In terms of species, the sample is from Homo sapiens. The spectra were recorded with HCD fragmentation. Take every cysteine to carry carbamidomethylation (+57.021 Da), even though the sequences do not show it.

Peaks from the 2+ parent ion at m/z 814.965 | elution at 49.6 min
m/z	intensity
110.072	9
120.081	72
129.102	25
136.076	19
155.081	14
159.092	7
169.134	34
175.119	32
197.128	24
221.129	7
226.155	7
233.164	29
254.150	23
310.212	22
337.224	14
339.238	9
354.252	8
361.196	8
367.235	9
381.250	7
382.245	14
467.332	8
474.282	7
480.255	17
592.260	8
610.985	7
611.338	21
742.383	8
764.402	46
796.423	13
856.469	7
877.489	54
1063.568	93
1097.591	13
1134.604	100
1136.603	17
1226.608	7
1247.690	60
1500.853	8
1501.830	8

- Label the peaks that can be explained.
  175.119 (y1), 480.255 (y4), 764.402 (y7), 877.489 (y8), 1063.568 (y9), 1134.604 (y10), 1247.690 (y11), 382.245 (b4), 354.252 (a4), 155.081 (internal GP), 169.134 (internal PV-28), 197.128 (internal PV), 254.150 (internal GPV), 310.212 (internal PVL), 367.235 (internal GPVL), 381.250 (internal PVLA), 120.081 (imm. F), 159.092 (imm. W)

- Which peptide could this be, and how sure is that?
  KGPVLAWINAVSAFR [confident]

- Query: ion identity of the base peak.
  Identity of m/z 1134.604: y10 - the last 10 residues (AWINAVSAFR), charge 1+.